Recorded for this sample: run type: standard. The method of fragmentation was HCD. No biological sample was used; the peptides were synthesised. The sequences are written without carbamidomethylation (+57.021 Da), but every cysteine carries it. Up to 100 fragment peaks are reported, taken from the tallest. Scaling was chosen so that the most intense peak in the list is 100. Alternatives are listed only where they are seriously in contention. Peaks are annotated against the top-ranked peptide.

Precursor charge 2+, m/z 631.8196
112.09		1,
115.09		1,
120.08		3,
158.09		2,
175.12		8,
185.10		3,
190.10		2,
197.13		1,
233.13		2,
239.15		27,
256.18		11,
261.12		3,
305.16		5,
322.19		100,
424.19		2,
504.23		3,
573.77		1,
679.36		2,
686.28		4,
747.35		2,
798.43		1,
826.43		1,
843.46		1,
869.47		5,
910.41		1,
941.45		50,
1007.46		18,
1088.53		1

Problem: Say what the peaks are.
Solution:
322.19 → y(2)+
941.45 → b(7)+
239.15 → b(2)-NH3+
1007.46 → y(7)+
256.18 → b(2)+
175.12 → y(1)+
305.16 → y(2)-NH3+
686.28 → PYYFD internal
120.08 → immonium F
504.23 → y(7)++
261.12 → PY internal
233.13 → PY-CO internal
747.35 → y(5)+
158.09 → y(1)-NH3+
424.19 → PYY internal
679.36 → b(5)+
910.41 → y(6)+
826.43 → b(6)+
573.77 → y(8)-NH3++
1088.53 → b(8)+
112.09 → immonium R-NH3
798.43 → a(6)+

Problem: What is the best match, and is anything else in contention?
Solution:
1. VRPYYFDFR [0.99]

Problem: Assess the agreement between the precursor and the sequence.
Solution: Since the calculated m/z is 631.8195, the error works out to +0.2 ppm.

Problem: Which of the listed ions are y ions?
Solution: y1, y2, y5, y6 and y7.